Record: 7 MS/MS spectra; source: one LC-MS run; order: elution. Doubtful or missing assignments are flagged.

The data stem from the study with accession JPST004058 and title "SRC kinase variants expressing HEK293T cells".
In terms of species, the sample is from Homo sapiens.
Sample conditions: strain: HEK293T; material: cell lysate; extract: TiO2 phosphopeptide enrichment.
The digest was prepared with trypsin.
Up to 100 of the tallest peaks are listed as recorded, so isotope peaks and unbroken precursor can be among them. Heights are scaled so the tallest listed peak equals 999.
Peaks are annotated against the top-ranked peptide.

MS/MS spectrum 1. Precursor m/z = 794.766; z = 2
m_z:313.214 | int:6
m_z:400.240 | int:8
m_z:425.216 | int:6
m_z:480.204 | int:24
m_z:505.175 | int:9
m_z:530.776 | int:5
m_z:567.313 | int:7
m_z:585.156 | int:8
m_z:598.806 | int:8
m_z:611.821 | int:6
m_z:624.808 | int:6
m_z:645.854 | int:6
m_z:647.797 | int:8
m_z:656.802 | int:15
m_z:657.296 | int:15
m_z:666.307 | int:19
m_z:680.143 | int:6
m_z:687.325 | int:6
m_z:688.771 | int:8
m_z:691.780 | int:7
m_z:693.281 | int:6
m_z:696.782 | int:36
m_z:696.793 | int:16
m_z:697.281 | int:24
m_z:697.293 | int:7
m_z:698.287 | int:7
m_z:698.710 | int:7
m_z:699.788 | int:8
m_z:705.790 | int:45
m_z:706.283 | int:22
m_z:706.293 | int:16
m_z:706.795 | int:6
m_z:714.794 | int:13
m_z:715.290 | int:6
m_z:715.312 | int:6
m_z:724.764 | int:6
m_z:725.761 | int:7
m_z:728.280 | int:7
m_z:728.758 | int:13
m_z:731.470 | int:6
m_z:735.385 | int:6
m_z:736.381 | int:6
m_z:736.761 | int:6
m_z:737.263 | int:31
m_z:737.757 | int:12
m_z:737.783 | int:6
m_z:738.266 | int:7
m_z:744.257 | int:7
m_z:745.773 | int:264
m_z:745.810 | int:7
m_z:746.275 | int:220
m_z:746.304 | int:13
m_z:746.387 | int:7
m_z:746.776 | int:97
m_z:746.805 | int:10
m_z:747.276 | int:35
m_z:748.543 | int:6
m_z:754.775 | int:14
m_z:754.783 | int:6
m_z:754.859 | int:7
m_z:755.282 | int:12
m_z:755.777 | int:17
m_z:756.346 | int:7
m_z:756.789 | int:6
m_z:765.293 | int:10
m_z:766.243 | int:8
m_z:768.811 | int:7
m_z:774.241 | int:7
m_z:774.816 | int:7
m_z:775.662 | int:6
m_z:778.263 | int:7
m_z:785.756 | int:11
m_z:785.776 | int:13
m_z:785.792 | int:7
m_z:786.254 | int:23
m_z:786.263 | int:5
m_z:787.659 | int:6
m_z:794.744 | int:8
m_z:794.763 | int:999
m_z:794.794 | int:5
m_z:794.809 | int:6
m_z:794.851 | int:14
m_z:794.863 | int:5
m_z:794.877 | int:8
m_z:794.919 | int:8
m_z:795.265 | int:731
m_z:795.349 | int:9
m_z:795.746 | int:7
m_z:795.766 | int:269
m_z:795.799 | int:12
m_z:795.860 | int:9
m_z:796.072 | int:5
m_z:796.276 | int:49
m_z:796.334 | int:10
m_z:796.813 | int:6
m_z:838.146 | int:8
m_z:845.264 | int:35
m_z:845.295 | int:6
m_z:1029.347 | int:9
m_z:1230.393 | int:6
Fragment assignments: none made
First choice: no reliable match

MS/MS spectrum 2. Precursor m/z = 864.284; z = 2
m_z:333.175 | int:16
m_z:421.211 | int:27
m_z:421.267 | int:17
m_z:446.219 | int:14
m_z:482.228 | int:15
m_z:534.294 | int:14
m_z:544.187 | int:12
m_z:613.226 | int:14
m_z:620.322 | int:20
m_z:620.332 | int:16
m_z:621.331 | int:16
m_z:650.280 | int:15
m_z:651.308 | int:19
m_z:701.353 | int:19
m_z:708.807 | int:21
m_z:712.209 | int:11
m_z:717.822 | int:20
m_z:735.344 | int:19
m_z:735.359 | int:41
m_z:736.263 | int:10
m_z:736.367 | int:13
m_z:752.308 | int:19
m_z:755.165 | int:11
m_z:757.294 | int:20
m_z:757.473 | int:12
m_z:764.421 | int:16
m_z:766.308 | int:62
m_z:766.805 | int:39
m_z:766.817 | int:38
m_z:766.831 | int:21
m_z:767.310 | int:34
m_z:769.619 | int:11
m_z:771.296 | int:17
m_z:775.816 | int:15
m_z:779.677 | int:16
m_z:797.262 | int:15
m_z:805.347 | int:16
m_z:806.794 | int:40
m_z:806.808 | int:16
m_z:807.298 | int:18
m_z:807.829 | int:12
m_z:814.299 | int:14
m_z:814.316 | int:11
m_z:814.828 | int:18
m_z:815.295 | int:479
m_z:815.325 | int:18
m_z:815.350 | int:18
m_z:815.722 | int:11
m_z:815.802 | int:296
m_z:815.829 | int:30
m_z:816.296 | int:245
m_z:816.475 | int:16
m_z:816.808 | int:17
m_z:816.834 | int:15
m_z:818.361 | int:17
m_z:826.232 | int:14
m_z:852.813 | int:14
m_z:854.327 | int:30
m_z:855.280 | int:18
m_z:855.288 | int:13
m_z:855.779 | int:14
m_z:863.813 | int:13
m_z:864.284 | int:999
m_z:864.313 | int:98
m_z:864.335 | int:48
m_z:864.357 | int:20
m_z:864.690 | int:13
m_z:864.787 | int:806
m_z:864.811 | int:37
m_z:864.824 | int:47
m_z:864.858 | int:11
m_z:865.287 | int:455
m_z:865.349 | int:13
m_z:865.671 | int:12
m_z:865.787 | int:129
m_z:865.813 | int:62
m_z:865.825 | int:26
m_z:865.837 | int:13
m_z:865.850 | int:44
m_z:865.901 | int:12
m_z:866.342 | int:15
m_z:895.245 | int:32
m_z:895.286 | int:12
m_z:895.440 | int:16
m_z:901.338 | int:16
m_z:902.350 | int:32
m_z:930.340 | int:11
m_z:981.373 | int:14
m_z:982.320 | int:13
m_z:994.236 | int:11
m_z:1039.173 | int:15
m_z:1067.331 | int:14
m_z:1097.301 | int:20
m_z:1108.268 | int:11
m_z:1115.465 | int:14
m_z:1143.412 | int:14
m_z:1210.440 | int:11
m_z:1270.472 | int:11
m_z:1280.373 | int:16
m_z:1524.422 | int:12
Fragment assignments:
* 333.18 = y(3)
* 544.19 = b(4)
* 620.32 = y(6)
* 621.33 = y(6) 13C
* 735.36 = y(7)
* 736.37 = y(7) 13C
* 815.30 = precursor-H3PO4 2+
* 826.23 = b(6)
* 855.28 = precursor-H2O 2+
* 855.78 = precursor-H2O 2+ 13C
* 864.28 = precursor 2+
* 895.25 = b(7)-H3PO4
* 902.35 = y(8)
* 1097.30 = b(9)-H3PO4
* 1143.41 = y(11)-H3PO4
* 1524.42 = b(12)
First choice: RY[+79.9663]SGS[+79.9663]DS[+79.9663]DSISEGK, 60%; or RYS[+79.9663]GS[+79.9663]DS[+79.9663]DSISEGK, 25%; or something unlisted, 15%
Source protein: Chromodomain-helicase-DNA-binding protein 1 (CHD1, O14646)
Residues: 1094-1107

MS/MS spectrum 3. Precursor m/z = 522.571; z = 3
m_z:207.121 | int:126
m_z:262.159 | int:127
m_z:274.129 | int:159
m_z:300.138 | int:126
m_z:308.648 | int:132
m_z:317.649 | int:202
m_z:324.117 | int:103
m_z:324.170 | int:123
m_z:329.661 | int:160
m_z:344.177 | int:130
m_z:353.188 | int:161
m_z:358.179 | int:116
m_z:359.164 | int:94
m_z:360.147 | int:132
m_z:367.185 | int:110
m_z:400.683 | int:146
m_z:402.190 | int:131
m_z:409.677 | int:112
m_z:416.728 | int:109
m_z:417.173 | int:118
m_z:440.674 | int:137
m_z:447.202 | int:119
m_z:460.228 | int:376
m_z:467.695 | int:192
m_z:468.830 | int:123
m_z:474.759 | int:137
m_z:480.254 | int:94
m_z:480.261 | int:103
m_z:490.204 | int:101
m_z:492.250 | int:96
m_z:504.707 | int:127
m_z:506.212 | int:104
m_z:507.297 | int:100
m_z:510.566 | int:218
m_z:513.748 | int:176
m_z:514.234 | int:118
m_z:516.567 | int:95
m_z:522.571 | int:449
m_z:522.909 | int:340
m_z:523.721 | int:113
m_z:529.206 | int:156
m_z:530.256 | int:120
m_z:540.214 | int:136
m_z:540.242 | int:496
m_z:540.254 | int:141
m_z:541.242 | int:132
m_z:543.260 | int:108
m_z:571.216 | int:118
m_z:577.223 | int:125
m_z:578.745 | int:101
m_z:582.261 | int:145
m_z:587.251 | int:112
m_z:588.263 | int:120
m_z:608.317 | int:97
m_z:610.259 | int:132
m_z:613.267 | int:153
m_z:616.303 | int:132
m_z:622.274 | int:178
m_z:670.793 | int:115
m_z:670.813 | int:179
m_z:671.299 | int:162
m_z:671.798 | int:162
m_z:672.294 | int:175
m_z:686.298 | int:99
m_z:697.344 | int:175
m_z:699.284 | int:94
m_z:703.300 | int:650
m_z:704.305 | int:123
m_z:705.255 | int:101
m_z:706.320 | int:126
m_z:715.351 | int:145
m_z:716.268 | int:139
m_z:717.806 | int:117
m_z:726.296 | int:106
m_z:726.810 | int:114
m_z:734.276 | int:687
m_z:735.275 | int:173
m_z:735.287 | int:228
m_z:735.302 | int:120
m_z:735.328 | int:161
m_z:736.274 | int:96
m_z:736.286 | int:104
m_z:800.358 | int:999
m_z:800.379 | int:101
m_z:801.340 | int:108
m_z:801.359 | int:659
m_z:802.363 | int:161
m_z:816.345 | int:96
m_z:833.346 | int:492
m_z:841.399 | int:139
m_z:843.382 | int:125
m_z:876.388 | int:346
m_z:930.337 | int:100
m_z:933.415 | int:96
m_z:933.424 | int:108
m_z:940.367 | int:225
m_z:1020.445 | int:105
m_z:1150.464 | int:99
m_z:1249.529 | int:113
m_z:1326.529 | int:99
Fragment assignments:
* 308.65 = b(6)-H2O 2+
* 317.65 = b(6) 2+
* 358.18 = b(7)-H2O 2+
* 367.19 = b(7) 2+
* 417.17 = y(7) 2+
* 460.23 = b(4)
* 516.57 = precursor-H2O 3+
* 522.57 = precursor 3+
* 522.91 = precursor 3+ 13C
* 529.21 = int. SVVY[+79.9663]
* 613.27 = y(11)-H2O 2+
* 622.27 = y(11) 2+
* 670.79 = y(12) 2+
* 671.30 = y(12) 2+ 13C
* 671.80 = y(12) 2+ 13C2
* 672.29 = y(12) 2+ 13C3
* 715.35 = b(7)-H2O
* 716.27 = y(6)-H2O
* 734.28 = y(6)
* 735.28 = y(6) 13C
* 833.35 = y(7)
First choice: PQPHSSVVY[+79.9663]SEAGK, 99%
Calculated monoisotopic mass: 1564.6923 Da
Source protein: Nuclear receptor corepressor 1 (NCOR1, O75376)
Residues: 1892-1905

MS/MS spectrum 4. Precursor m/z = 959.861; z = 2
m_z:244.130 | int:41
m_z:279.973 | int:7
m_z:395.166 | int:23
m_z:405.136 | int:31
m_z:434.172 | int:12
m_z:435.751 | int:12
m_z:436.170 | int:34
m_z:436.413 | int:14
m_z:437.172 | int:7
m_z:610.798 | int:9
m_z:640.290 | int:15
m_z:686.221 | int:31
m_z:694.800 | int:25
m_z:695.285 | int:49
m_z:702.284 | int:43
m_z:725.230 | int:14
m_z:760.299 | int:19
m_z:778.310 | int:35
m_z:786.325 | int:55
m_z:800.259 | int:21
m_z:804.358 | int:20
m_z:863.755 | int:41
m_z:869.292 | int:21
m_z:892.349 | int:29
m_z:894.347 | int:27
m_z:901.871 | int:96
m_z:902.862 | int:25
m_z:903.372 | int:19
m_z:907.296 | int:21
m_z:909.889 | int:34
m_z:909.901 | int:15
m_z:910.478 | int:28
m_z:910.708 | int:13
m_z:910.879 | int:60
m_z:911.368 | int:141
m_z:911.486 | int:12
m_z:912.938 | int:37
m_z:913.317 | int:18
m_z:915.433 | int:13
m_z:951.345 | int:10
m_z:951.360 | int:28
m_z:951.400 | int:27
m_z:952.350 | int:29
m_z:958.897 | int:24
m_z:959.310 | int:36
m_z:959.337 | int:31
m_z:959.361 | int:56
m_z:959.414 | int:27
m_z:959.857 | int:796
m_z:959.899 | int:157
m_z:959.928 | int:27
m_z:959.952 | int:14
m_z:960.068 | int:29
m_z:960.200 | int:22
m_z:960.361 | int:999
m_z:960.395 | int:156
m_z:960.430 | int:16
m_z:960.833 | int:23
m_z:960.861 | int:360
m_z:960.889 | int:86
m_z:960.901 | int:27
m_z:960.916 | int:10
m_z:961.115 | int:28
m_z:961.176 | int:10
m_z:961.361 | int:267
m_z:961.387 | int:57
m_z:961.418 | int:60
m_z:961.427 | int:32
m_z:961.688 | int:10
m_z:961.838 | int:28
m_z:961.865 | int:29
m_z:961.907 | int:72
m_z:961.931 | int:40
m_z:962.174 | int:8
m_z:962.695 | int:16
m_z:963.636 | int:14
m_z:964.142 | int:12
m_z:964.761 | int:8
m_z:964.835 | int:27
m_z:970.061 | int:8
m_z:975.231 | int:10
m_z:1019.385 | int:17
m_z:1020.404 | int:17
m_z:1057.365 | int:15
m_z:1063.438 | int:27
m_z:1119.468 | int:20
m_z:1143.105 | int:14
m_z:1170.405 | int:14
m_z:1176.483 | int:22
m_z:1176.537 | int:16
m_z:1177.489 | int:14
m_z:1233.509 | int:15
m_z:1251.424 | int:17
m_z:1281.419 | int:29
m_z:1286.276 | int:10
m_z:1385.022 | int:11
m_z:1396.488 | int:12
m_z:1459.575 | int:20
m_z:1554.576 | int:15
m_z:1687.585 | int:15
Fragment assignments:
* 434.17 = b(4)-H3PO4
* 640.29 = y(5)
* 686.22 = b(6)
* 702.28 = b(8)-H3PO4
* 725.23 = b(7)-H2O
* 786.33 = y(6)-NH3
* 800.26 = b(8)
* 910.88 = precursor-H3PO4 2+
* 951.35 = precursor-NH3 2+
* 959.86 = precursor 2+
* 1119.47 = y(10)
* 1176.48 = y(11)
* 1177.49 = y(11) 13C
* 1233.51 = y(12)
* 1554.58 = y(15)
First choice: SYNS[+79.9663]PGGGGGSDYNYESK, 50%; or something unlisted, 50%

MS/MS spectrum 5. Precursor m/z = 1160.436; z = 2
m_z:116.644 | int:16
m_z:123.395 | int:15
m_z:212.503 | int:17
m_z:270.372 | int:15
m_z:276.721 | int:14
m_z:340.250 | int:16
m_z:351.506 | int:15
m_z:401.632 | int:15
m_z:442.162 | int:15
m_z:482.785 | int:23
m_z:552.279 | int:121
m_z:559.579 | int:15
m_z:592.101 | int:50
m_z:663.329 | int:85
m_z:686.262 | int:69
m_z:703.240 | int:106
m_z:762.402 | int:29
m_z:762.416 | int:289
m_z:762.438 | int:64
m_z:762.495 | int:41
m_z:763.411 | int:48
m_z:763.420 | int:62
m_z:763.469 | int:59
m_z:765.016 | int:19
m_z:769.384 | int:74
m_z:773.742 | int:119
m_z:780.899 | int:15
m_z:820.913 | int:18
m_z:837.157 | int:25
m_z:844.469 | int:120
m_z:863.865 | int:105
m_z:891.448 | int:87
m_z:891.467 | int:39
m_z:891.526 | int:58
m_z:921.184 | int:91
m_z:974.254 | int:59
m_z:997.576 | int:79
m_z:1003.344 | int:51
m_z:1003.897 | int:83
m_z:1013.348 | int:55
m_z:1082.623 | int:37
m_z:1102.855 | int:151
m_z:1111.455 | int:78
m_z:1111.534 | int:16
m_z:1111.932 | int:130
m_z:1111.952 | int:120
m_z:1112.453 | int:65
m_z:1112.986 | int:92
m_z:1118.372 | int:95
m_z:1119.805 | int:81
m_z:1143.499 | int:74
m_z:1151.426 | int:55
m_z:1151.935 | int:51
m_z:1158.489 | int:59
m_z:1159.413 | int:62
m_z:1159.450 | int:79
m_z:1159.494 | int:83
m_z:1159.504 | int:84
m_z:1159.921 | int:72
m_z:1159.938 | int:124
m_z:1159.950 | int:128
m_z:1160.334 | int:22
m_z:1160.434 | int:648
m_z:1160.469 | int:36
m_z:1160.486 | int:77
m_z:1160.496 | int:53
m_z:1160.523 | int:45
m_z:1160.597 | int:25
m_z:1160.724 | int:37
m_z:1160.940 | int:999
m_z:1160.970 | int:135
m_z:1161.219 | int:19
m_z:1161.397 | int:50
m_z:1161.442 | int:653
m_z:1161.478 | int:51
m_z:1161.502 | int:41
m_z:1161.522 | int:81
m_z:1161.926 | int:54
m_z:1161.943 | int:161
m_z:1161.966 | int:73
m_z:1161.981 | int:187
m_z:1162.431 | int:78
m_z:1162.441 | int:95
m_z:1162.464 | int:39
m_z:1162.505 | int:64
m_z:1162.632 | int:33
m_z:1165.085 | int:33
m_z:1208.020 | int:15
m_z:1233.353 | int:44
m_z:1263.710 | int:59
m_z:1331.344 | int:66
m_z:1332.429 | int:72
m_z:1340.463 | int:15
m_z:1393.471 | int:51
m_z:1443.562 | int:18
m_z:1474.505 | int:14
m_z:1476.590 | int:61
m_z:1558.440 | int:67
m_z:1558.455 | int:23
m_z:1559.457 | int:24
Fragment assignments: none made
First choice: no peptide assigned

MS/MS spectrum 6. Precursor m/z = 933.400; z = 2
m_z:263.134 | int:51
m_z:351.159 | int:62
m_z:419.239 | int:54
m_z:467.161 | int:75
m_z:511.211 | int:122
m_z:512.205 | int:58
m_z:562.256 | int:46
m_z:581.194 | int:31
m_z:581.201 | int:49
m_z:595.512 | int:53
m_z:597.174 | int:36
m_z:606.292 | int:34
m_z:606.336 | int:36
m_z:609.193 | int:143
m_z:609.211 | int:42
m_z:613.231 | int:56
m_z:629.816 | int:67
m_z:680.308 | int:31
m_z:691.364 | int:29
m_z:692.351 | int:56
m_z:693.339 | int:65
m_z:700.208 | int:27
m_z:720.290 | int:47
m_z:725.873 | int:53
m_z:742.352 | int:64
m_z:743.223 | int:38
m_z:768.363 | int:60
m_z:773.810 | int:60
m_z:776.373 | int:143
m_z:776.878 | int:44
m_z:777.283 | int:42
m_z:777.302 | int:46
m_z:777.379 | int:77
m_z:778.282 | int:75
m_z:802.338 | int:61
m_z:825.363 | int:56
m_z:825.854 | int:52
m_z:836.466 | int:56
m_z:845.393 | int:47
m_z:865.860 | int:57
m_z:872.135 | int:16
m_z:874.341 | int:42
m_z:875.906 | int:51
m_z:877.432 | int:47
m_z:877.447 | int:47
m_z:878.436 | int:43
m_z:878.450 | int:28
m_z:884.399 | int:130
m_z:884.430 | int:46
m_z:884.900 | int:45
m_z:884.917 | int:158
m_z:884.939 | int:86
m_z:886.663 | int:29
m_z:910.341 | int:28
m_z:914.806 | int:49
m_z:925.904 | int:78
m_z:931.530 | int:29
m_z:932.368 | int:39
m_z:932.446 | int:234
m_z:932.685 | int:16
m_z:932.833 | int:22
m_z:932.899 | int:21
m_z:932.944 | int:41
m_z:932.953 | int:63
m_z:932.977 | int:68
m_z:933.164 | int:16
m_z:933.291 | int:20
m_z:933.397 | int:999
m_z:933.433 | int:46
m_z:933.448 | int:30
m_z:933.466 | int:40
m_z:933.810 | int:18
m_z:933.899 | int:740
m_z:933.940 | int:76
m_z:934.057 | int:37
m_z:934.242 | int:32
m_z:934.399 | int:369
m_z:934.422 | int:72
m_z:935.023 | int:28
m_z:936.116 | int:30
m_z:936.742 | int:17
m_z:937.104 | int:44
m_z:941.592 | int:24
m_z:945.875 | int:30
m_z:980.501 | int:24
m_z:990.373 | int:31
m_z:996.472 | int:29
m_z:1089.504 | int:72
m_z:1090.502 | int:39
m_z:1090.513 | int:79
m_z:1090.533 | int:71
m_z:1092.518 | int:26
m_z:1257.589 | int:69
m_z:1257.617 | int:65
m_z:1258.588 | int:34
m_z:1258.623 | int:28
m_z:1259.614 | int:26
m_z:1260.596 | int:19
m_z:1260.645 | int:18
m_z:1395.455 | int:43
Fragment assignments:
* 419.24 = y(3)
* 511.21 = b(5)-H3PO4
* 581.20 = a(5)
* 606.29 = int. PQPAPD
* 609.19 = b(5)
* 691.36 = y(6)
* 693.34 = y(12) 2+
* 776.37 = y(14)-H3PO4 2+
* 776.88 = y(14)-H3PO4 2+ 13C
* 777.28 = b(7)
* 777.38 = y(14)-H3PO4 2+ 13C2
* 802.34 = b(14) 2+
* 825.36 = y(14) 2+
* 874.34 = b(8)
* 877.43 = y(7)
* 878.44 = y(7) 13C
* 884.40 = precursor-H3PO4 2+
* 884.90 = precursor-H3PO4 2+ 13C
* 933.40 = precursor 2+
* 1089.50 = y(9)
* 1090.50 = y(9) 13C
* 1090.51 = y(9) 13C
* 1257.59 = y(11)
* 1258.59 = y(11) 13C
First choice: SES[+79.9663]PQPAPDWGSQRPF, 65%; or S[+79.9663]ESPQPAPDWGSQRPF, 30%
Source protein: HCLS1-associated protein X-1 (HAX1, O00165)
Residues: 151-166

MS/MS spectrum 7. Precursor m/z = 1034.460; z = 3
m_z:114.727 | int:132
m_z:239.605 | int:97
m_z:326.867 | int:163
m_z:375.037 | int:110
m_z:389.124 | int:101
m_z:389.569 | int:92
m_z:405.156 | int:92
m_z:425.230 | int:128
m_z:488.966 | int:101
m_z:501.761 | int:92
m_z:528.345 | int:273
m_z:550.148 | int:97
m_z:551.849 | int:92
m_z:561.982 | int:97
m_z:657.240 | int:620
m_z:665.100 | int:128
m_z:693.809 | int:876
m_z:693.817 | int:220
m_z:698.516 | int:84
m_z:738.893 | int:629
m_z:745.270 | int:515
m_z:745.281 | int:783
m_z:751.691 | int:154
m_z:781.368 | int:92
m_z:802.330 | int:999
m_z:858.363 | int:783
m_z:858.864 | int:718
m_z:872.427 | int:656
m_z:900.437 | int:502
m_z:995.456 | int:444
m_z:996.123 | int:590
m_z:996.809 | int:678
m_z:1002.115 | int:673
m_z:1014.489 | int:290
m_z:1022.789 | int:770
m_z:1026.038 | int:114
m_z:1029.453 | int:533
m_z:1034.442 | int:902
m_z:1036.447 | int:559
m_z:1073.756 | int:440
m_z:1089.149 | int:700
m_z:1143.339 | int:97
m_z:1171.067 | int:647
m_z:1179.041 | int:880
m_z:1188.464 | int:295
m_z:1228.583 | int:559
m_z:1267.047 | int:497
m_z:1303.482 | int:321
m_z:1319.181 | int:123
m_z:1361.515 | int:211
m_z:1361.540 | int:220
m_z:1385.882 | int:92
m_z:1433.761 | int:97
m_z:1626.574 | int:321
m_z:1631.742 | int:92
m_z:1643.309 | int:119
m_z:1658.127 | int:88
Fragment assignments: none made
First choice: unknown